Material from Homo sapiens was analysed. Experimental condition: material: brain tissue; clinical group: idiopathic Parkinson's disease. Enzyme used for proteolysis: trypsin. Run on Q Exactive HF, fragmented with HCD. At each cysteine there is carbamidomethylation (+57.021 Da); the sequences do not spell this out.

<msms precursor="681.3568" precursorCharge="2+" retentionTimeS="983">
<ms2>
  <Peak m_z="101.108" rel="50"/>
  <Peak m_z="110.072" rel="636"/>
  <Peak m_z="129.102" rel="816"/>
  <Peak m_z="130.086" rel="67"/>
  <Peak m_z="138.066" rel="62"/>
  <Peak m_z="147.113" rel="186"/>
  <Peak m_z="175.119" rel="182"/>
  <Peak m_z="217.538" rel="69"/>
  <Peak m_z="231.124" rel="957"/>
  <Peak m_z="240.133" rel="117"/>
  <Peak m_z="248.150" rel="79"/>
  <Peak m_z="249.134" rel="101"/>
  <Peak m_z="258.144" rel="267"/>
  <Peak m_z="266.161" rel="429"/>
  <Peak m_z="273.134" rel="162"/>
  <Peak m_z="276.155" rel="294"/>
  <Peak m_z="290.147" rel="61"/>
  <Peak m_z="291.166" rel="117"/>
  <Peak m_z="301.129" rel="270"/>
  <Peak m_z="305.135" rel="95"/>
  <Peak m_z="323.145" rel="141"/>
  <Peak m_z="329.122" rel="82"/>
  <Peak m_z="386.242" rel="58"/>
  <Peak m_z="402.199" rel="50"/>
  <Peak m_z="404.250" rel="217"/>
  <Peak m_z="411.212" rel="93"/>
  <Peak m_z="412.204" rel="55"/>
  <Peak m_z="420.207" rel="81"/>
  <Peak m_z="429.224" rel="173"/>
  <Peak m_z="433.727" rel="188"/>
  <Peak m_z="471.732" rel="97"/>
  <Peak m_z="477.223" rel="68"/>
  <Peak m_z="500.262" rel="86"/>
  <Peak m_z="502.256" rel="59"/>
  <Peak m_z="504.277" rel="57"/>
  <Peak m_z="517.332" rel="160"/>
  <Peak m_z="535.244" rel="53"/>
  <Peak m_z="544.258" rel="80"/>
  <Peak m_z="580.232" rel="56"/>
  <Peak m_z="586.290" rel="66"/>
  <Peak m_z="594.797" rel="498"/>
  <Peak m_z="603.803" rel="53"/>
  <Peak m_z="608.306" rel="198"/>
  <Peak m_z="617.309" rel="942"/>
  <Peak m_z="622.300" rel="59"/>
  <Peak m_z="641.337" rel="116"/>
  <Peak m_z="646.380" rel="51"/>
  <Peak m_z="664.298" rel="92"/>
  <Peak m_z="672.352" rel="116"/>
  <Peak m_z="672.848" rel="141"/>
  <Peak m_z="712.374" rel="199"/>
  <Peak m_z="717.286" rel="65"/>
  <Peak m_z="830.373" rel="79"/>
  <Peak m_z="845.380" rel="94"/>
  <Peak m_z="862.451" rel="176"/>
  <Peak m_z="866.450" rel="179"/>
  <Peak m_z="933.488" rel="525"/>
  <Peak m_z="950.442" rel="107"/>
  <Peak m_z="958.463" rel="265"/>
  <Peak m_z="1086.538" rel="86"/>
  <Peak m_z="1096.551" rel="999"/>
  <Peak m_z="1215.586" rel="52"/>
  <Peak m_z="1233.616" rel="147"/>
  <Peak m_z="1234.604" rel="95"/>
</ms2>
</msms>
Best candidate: KHYASEEIKEK
Probability correct: 0.99
Modified residues: none
Formula: C60H96N16O20
Calculated mass: 1360.6987 Da
Precursor mass error: +0.3 ppm
Explained intensity: 64%
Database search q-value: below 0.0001
Protein match: Spectrin beta chain, non-erythrocytic 1 (SPTBN1, Q01082)
Protein positions: 1981-1991
Species: Homo sapiens
Neutral mass: 1360.699 Da
Peak labels: 101.108 is a1 | 110.072 is H immonium | 129.102 is y1-H2O | 130.086 is y1-NH3 | 147.113 is y1 | 248.150 is b2-H2O | 249.134 is b2-NH3 | 258.144 is y2-H2O | 266.161 is b2 | 273.134 is internal-HY-CO | 276.155 is y2 | 301.129 is internal-HY | 386.242 is y3-H2O | 404.250 is y3 | 411.212 is b3-H2O | 429.224 is b3 | 500.262 is b4 | 517.332 is y4 | 608.306 is b10²⁺ | 617.309 is y10²⁺ | 646.380 is y5 | 672.352 is precursor-H2O²⁺ | 672.848 is precursor-NH3²⁺ | 845.380 is b7 | 862.451 is y7 | 933.488 is y8 | 958.463 is b8 | 1096.551 is y9 | 1233.616 is y10